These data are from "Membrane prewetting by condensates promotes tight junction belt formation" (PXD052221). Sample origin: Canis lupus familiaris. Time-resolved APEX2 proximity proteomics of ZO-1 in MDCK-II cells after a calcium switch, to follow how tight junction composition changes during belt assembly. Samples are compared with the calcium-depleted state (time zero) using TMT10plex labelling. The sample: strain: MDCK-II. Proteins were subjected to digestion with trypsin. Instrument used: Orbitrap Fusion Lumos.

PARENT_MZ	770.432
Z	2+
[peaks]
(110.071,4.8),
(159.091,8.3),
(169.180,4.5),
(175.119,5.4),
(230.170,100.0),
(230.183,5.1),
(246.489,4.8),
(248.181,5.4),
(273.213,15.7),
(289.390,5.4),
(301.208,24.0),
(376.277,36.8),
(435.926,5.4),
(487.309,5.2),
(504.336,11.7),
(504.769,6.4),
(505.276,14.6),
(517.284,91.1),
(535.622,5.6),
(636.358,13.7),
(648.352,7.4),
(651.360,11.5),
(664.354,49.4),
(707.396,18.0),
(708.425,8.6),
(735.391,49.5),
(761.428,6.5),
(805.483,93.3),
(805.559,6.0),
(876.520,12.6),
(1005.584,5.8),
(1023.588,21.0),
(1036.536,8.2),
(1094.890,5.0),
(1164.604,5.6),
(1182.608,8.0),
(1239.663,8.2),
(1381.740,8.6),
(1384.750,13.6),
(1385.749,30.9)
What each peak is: 376.277 -> y1 | 504.336 -> y2 | 708.425 -> y4 | 805.483 -> y5 | 876.520 -> y6 | 1023.588 -> y7 | 1239.663 -> y9 | 301.208 -> b1 | 517.284 -> b3 | 664.354 -> b4 | 735.391 -> b5 | 1036.536 -> b8 | 1164.604 -> b9 | 487.309 -> y2-NH3 | 273.213 -> a1 | 636.358 -> a4 | 707.396 -> a5 | 761.428 -> parent-H2O^2 | 230.170 -> tag ion
Candidate: [TMT6plex]-ATDFAPGFQK[TMT6plex]
Probability correct: 0.99
Mods: a TMT 6/10/11-plex tag on the N-terminus and a TMT 6/10/11-plex tag on K10
Chemical formula: C66[13C]8H112N14[15N]2O19
Cleavages seen: 7 of 9
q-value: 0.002
Termini: one end was not made by the enzyme
Order taken from the database: T2-D3, G7-F8